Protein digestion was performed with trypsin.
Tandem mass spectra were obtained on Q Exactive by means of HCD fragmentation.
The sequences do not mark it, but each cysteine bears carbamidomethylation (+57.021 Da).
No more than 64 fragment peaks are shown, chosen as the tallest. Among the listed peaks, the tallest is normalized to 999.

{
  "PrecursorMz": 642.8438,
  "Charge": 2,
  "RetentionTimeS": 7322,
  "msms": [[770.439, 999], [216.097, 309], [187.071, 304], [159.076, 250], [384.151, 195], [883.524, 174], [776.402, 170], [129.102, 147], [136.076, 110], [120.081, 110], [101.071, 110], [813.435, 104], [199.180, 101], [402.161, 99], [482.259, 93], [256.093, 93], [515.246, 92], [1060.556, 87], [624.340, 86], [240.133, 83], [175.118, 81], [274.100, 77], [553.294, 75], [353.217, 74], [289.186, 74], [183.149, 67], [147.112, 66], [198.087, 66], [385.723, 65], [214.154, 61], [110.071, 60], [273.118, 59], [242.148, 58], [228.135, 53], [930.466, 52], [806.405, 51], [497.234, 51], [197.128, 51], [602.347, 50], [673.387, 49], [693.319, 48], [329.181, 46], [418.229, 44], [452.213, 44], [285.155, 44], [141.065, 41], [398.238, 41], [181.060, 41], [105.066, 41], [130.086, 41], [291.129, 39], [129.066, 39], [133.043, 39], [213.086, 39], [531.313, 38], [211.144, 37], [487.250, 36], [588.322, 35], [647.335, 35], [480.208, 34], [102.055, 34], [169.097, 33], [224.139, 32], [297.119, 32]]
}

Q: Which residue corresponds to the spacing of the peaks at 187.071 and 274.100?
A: The interval measures 87.029 and matches serine (S), residue mass 87.032.

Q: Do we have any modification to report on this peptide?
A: None to report.

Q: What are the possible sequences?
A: DASQLPAALEAAK [0.99]

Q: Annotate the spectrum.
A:
101.071  immonium Q
102.055  immonium E
129.102  y1-H2O
130.086  y1-NH3
147.112  y1
159.076  a2
169.097  int(PA)
183.149  int(LP-CO)
187.071  b2
198.087  int(SQ-H2O)
211.144  int(LP)
214.154  int(QL-CO)
216.097  int(SQ)
240.133  int(PAA)
242.148  int(QL)
256.093  b3-H2O
274.100  b3
289.186  y3
329.181  int(SQL)
353.217  int(LPAA)
384.151  b4-H2O
385.723  y8++
402.161  b4
418.229  y4
482.259  int(PAALE)
487.250  a5
497.234  b5-H2O
515.246  b5
531.313  y5
553.294  int(PAALEA)
602.347  y6
673.387  y7
770.439  y8
883.524  y9

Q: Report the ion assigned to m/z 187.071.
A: m/z 187.071 represents b2, namely the first 2 residues (DA), charge 1+.

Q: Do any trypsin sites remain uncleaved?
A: The peptide contains none.

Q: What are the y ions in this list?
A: y1, y3, y4, y5, y6, y7, y8 and y9.

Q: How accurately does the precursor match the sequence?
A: With a calculated m/z of 642.8433, the error comes to +0.7 ppm.